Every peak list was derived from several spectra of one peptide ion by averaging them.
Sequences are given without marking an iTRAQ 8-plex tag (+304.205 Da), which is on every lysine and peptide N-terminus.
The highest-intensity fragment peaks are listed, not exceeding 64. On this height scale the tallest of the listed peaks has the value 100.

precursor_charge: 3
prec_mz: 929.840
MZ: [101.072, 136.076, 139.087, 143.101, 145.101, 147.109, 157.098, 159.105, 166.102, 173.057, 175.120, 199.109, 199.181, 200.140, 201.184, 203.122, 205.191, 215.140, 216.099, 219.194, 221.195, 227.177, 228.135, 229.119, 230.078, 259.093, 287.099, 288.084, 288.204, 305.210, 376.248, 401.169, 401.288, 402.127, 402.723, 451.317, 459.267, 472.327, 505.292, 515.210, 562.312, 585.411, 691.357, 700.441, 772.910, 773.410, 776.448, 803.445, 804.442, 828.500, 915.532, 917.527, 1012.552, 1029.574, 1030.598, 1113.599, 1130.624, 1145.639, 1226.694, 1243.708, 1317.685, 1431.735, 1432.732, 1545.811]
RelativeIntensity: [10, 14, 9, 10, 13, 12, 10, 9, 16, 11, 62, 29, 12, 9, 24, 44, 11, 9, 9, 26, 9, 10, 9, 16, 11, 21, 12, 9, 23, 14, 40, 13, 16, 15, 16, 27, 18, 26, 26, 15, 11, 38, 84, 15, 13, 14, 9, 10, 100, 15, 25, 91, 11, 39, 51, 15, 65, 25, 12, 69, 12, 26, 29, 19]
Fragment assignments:
175.120,y1
288.204,y2
401.288,y3
472.327,y4
585.411,y5
700.441,y6
828.500,y7
915.532,y8
1029.574,y9
1130.624,y10
1243.708,y11
1113.599,y20^2
376.248,b1
505.292,b2
562.312,b3
691.357,b4
804.442,b5
917.527,b6
1030.598,b7
1145.639,b8
1317.685,b10
1431.735,b11
1012.552,y9-NH3
1226.694,y11-NH3
776.448,a5
173.057,internal DG
199.181,internal IL-CO
200.140,internal NI-CO
215.140,internal LT
216.099,internal TN
227.177,internal IL
228.135,internal NI
229.119,internal LD
230.078,internal DN
287.099,internal GDN
288.084,internal DGD
401.169,internal LDGD
402.127,internal DGDN
101.072,imm. Q
305.210,cleaved tag
1432.732,b11 M+1
Top candidate: AEGEILLDGDNILTNSQDIALLR
Confidence: 99%
Molecular formula: C113[13C]7H203N32[15N]O42 | Calculated mass: 2786.4969 Da | Matched intensity: 74% | Backbone bonds with an ion: 21 of 22 | Protein match: Phosphate import ATP-binding protein PstB (pstB, P0AAH0) | Protein's organism: Escherichia coli | Order taken from the database: G9-D10

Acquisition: organism=Escherichia coli. For these spectra the fragmentation method was HCD.